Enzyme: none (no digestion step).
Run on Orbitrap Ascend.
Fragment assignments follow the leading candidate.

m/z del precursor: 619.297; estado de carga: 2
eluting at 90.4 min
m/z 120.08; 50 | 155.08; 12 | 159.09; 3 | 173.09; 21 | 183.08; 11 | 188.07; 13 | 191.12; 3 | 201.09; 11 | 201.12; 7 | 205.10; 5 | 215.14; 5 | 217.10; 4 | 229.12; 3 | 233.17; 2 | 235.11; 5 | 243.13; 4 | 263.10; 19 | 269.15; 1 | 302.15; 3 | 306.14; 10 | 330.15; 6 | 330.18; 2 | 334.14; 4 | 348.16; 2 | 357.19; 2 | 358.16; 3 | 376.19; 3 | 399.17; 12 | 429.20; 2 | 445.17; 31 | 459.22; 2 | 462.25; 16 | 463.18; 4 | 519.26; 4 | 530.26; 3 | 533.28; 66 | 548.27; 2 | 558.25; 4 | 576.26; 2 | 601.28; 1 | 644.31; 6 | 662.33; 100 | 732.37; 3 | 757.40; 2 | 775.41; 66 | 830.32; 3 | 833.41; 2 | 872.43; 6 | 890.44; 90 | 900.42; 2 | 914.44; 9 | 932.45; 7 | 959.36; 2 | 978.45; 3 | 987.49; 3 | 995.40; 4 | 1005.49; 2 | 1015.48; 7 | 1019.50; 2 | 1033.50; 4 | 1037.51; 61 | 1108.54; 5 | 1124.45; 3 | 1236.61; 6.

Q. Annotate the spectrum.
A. 205.10 is y(1) +W | 306.14 is y(2) +T | 462.25 is y(3) +R | 533.28 is y(4) +A | 662.33 is y(5) +E | 775.41 is y(6) +L | 890.44 is y(7) +D | 1037.51 is y(8) +F | 519.26 is y(8)^2 | 1108.54 is y(9) +A | 201.09 is b(2) +EA | 348.16 is b(3) +F | 463.18 is b(4) +D | 576.26 is b(5) +L | 932.45 is b(8) +EAR | 1033.50 is b(9) +T | 644.31 is y(5)-18 | 757.40 is y(6)-18 | 872.43 is y(7)-18 | 1019.50 is y(8)-18 | 183.08 is b(2)-18 | 330.15 is b(3)-18 | 445.17 is b(4)-18 | 558.25 is b(5)-18 | 914.44 is b(8)-18 | 1015.48 is b(9)-18 | 173.09 is a(2) | 548.27 is a(5) | 1005.49 is a(9) | 201.12 is internal DL-28 | 215.14 is internal LE-28 | 229.12 is internal DL | 235.11 is internal FD-28 | 243.13 is internal LE | 263.10 is internal FD | 334.14 is internal AFD | 357.19 is internal EAR | 358.16 is internal DLE | 376.19 is internal FDL | 429.20 is internal DLEA | 120.08 is Imm-F | 159.09 is Imm-W

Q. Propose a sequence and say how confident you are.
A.
* EAFDLEARTW - confident, 99%

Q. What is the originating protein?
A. Kelch domain-containing protein 8B (KLHDC8B, Q8IXV7), residues 193 to 202.

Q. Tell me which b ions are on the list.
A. b2, b3, b4, b5, b8 and b9.

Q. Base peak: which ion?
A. m/z: 662.33 | Ion: y(5) | Description: the last 5 residues (EARTW), charge 1+